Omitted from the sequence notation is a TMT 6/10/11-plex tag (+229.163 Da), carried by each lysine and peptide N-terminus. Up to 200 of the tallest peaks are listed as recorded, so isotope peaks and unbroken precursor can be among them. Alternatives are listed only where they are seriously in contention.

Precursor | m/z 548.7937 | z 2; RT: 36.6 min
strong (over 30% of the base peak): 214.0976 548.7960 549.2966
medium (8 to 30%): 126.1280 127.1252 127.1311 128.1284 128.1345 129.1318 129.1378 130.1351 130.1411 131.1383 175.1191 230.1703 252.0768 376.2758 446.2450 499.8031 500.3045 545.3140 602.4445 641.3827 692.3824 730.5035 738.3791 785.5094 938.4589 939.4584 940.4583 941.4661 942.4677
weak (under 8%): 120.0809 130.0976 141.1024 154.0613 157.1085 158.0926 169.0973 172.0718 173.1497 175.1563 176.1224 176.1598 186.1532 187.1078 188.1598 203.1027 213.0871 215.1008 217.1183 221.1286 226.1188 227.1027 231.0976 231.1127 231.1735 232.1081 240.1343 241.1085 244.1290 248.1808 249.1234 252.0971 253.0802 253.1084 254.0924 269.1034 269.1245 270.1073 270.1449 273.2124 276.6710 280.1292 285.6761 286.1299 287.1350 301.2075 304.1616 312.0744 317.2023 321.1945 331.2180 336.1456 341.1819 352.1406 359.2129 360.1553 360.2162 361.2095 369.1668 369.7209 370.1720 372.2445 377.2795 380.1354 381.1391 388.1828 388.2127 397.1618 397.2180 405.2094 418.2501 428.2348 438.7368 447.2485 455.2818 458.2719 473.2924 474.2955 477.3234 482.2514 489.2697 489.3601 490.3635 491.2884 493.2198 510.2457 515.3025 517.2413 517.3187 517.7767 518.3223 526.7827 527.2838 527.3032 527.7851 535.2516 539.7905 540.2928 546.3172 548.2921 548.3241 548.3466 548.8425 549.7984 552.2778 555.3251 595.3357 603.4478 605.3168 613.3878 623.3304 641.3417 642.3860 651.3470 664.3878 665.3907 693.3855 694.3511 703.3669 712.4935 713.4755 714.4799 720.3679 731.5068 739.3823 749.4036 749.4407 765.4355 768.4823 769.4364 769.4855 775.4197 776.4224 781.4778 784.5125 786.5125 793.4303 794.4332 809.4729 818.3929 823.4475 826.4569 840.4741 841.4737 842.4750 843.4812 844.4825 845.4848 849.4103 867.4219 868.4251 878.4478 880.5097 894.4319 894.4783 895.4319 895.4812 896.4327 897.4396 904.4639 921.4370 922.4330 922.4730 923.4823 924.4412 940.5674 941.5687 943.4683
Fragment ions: immonium F = 120.0809; reporter = 126.1280; reporter = 127.1252; reporter = 127.1311; reporter = 128.1284; reporter = 128.1345; reporter = 129.1318; reporter = 129.1378; reporter = 130.1351; reporter = 130.1411; reporter = 131.1383; y1-18 = 157.1085; y1-17 = 158.0926; y1 = 175.1191; y1+i = 176.1224; whole tag = 230.1703; whole tag+i = 231.1735; y2-17 = 287.1350; y2 = 304.1616; a1 = 331.2180; b1 = 359.2129; b1+i = 360.2162; y3-17 = 388.1828; y3 = 405.2094; a2 = 418.2501; b2-18 = 428.2348; b2 = 446.2450; b2+i = 447.2485; a3 = 517.3187; a3+i = 518.3223; b3-18 = 527.3032; y4-17 = 535.2516; prec-18(2+) = 539.7905; prec-18(2+)+i = 540.2928; b3 = 545.3140; b3+i = 546.3172; prec(2+) = 548.7960; prec(2+)+i = 549.2966; prec(2+)+2i = 549.7984; y4 = 552.2778; y5 = 651.3470; a4 = 664.3878; a4+i = 665.3907; b4 = 692.3824; b4+i = 693.3855; y6-18 = 720.3679; y6 = 738.3791; y6+i = 739.3823; a5 = 765.4355; b5-18 = 775.4197; b5-18+i = 776.4224; b5 = 793.4303; b5+i = 794.4332; a6 = 894.4783; a6+i = 895.4812; b6-18 = 904.4639; b6 = 922.4730; b6+i = 923.4823
Hits:
* ESVFTER - confident
Molecular formula: C45[13C]4H78N11[15N]O16
Error: -3.2 ppm
Matched intensity: 52%
Backbone bonds with an ion: 6 of 6
Organism: Drosophila melanogaster
Measured neutral mass: 1095.573 Da
Residues the ladder does not order: none

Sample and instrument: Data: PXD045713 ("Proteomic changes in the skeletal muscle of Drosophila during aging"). The sample analysed here came from Drosophila melanogaster. The peptides result from digestion with trypsin. Instrument used: Orbitrap Fusion. Fragmentation used: HCD.